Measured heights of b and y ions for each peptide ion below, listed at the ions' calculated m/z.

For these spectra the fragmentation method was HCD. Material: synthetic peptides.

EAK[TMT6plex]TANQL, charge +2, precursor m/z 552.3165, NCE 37
260.16(320) "y2"
374.20(200) "y3"
422.74(290) "b6^2"
558.34(999) "b3"
659.39(649) "b4"
730.43(799) "b5"
844.47(769) "b6"

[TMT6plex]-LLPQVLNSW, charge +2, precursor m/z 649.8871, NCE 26
205.10(240) "y1"
292.13(450) "y2"
343.25(80) "b1"
406.17(110) "y3"
456.34(380) "b2"
519.26(50) "y4"
681.45(559) "b4"
780.52(999) "b5"
893.60(759) "b6"
1007.65(420) "b7"

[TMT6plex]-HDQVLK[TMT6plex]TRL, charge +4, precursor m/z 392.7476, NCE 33
132.10(20) "y1"
184.12(420) "b1^2"
241.63(220) "b2^2"
288.20(20) "y2"
305.66(350) "b3^2"
355.20(40) "b4^2"
367.23(470) "b1"
373.76(779) "y4^2"
389.25(120) "y3"
393.91(20) "b6^3"
430.30(999) "y5^2"
479.83(609) "y6^2"
482.26(420) "b2"
543.86(200) "y7^2"
590.37(20) "b6^2"
601.38(90) "y8^2"
610.31(150) "b3"
709.38(20) "b4"

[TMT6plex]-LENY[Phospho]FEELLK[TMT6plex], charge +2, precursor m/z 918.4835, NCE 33
343.25(529) "b1"
376.28(999) "y1"
472.30(460) "b2"
489.36(370) "y2"
586.34(150) "b3"
602.44(290) "y3"
731.49(230) "y4"
829.37(160) "b4"
860.53(130) "y5"
976.44(100) "b5"
1007.60(160) "y6"
1105.48(160) "b6"
1234.52(290) "b7"
1250.63(80) "y7"
1347.61(230) "b8"
1364.67(150) "y8"
1460.69(240) "b9"
1493.71(40) "y9"

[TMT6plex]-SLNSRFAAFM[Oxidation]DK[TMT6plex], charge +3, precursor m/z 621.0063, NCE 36
317.20(151) "b1"
319.67(61) "y3^2"
376.28(999) "y1"
393.21(30) "y4^2"
394.23(424) "b5^2"
430.29(182) "b2"
467.77(61) "b6^2"
491.30(424) "y2"
503.29(91) "b7^2"
538.81(182) "b8^2"
544.33(242) "b3"
612.34(182) "b9^2"
631.36(91) "b4"
638.34(121) "y3"
685.86(30) "b10^2"
716.37(30) "y10^2"
743.37(182) "b11^2"
772.91(61) "y11^2"
785.41(151) "y4"
856.44(61) "y5"
927.48(30) "y6"
1074.55(30) "y7"
1076.60(61) "b8"
1223.67(61) "b9"

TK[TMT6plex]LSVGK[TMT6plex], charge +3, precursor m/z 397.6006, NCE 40
376.28(190) "y1"
433.30(999) "y2"
459.31(759) "b2"
532.37(240) "y3"
572.40(100) "b3"
619.40(140) "y4"
659.43(40) "b4"
732.48(10) "y5"

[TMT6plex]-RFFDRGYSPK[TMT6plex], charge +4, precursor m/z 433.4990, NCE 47
193.64(230) "b1^2"
237.17(190) "y2^2"
267.17(30) "b2^2"
317.85(100) "b5^3"
336.86(30) "b6^3"
340.71(50) "b3^2"
376.28(999) "y1"
386.27(90) "b1"
391.21(30) "b7^3"
398.22(599) "b4^2"
420.22(20) "b8^3"
473.33(430) "y2"
476.27(30) "b5^2"
504.78(20) "b6^2"
526.29(10) "y7^2"
560.36(40) "y3"
586.31(30) "b7^2"
599.82(20) "y8^2"
673.36(10) "y9^2"
678.36(10) "b9^2"
680.41(20) "b3"
795.44(110) "b4"

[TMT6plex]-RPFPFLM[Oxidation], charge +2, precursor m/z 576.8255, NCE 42
166.05(350) "y1"
279.14(140) "y2"
364.23(749) "b4^2"
386.27(220) "b1"
437.76(999) "b5^2"
483.32(50) "b2"
494.30(230) "b6^2"
523.26(40) "y4"
630.39(120) "b3"
727.45(50) "b4"
874.51(300) "b5"

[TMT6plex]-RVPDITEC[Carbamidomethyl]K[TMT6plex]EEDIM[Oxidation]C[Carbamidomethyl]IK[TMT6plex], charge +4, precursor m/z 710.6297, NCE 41
193.64(110) "b1^2"
243.17(20) "b2^2"
291.70(30) "b3^2"
325.20(10) "y3^2"
349.21(999) "b4^2"
376.28(709) "y1"
386.27(140) "b1"
405.76(30) "b5^2"
456.28(60) "b6^2"
485.34(50) "b2"
489.36(360) "y2"
519.97(30) "b9^3"
520.80(90) "b7^2"
562.98(80) "b10^3"
582.39(10) "b3"
600.82(30) "b8^2"
605.99(100) "b11^3"
644.34(729) "b12^3"
649.39(370) "y3"
682.03(50) "b13^3"
697.42(240) "b4"
731.04(10) "b14^3"
779.44(30) "b9^2"
796.43(30) "y4"
810.50(30) "b5"
843.97(50) "b10^2"
900.46(20) "y10^2"
908.49(50) "b11^2"
911.55(20) "b6"
966.00(350) "b12^2"
1022.54(40) "b13^2"
1040.59(60) "b7"
1200.62(30) "b8"
1232.62(10) "b16^2"